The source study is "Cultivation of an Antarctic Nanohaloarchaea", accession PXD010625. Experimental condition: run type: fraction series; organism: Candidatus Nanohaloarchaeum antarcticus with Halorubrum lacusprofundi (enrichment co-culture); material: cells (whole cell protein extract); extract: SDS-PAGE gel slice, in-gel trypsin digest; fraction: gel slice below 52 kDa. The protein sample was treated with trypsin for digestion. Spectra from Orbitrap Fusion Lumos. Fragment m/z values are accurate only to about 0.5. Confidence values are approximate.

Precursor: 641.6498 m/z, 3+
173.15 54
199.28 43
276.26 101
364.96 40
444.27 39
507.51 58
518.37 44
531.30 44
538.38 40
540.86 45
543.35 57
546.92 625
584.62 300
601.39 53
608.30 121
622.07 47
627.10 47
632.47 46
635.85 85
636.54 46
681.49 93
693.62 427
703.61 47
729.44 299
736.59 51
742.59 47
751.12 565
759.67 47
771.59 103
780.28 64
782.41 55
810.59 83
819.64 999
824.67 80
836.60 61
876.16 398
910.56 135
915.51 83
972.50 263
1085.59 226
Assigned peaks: y(2) at 276.26; y(4) at 518.37; y(5) at 681.49; y(6) at 782.41; y(7) at 910.56; y(11)²⁺ at 693.62; y(12)²⁺ at 751.12; y(13)²⁺ at 819.64; y(13)³⁺ at 546.92; y(14)²⁺ at 876.16; y(14)³⁺ at 584.62; y(15)³⁺ at 608.30; b(2) at 173.15; b(5) at 538.38; b(9)²⁺ at 507.51; b(11)²⁺ at 622.07; b(12)²⁺ at 703.61; y(13)-H2O²⁺ at 810.59; parent-H2O³⁺ at 635.85
Best match: TAIHDFRGDQTYLETR
P(correct): 0.99
Other candidates: none
Molecular formula: C83H127N25O28 | Calculated mass: 1921.9282 Da | Matched intensity: 71% | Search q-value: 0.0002 | Residues the ladder does not order: F6-D9, L13-E14, T15-R16